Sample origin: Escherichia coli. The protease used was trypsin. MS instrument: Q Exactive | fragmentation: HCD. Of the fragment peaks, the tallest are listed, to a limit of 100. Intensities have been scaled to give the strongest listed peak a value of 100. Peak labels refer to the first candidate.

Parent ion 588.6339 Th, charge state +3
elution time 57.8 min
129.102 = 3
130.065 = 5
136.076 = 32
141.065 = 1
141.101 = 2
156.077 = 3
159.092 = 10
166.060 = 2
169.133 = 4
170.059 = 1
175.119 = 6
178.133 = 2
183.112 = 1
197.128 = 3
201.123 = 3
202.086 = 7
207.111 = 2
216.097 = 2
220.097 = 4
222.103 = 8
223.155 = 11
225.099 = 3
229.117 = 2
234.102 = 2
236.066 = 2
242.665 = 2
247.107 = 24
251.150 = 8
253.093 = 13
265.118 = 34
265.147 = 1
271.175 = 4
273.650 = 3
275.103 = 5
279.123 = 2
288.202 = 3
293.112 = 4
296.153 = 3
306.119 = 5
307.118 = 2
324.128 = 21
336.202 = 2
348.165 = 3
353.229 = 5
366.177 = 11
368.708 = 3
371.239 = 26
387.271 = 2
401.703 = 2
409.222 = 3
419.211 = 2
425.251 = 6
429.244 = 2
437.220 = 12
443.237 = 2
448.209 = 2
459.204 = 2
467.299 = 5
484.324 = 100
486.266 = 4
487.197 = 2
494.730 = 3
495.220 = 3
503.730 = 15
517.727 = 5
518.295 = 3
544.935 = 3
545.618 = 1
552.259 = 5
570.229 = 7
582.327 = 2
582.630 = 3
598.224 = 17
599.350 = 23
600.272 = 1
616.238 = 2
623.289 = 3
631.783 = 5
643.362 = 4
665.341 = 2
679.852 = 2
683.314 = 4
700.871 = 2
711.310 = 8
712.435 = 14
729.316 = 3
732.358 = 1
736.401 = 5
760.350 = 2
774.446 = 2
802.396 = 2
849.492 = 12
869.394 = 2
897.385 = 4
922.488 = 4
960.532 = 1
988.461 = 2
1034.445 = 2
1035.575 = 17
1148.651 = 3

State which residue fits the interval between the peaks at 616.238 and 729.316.
The residue matching the gap of 113.078 is leucine or isoleucine (L/I), residue mass 113.084.

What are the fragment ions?
288.202 y2 +RL | 387.271 y3 +V | 484.324 y4 +P | 242.665 y4^2 | 599.350 y5 +D | 712.435 y6 +I | 849.492 y7 +H | 425.251 y7^2 | 1035.575 y8 +W | 518.295 y8^2 | 1148.651 y9 +I | 643.362 y10^2 +H | 700.871 y11^2 +D | 545.618 y13^3 +YA | 293.112 b2 +EY | 616.238 b5 +ADH | 729.316 b6 +I | 271.175 y2-NH3 | 467.299 y4-NH3 | 582.327 y5-NH3 | 275.103 b2-H2O | 598.224 b5-H2O | 711.310 b6-H2O | 897.385 b7-H2O | 1034.445 b8-H2O | 517.727 b8-H2O^2 | 631.783 b10-H2O^2 | 265.118 a2 | 582.630 p-H2O^3 | 169.133 int PV-CO | 197.128 int PV | 201.123 int ID-CO | 223.155 int HI-CO | 225.099 int DH-CO | 229.117 int ID | 251.150 int HI | 253.093 int DH | 324.128 int ADH | 353.229 int PVR | 366.177 int DHI | 487.197 int YADH | 552.259 int DHIW | 136.076 immonium Y | 159.092 immonium W

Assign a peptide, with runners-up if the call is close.
EYADHIWHIDPVRL [99%]